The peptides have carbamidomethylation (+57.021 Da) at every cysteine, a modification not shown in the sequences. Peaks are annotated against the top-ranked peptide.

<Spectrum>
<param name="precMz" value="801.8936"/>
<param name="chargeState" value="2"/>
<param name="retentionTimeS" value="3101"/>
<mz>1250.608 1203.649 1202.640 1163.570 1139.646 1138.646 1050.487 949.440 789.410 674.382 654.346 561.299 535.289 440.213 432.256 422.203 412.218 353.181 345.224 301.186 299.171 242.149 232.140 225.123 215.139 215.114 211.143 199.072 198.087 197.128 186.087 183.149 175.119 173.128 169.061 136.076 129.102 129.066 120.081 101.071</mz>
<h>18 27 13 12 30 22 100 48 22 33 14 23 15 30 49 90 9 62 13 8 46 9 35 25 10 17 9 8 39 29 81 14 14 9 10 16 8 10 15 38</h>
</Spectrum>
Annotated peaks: 232.140 -> y2 | 345.224 -> y3 | 432.256 -> y4 | 561.299 -> y5 | 674.382 -> y6 | 789.410 -> y7 | 949.440 -> y8 | 1050.487 -> y9 | 1163.570 -> y10 | 1250.608 -> y11 | 225.123 -> b2 | 353.181 -> b3 | 440.213 -> b4 | 654.346 -> b6 | 215.114 -> y2-NH3 | 422.203 -> b4-H2O | 535.289 -> b5-H2O | 197.128 -> a2 | 412.218 -> a4 | 215.139 -> internal LT | 242.149 -> internal LQ | 101.071 -> imm(Q)
Candidate: [Gln->pyro-Glu]-QLQSLTCDLESLRG 99%
Mods: cyclisation to pyroglutamate on the N-terminus
Calculated monoisotopic mass: 1601.7719 Da
Precursor error: +0.5 ppm
Explained intensity: 65%
Backbone bonds with an ion: 11 of 13
Species: Homo sapiens
Residues the ladder does not order: Q1-L2, R13-G14

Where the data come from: Taxon: Homo sapiens. MS/MS fragmentation: HCD.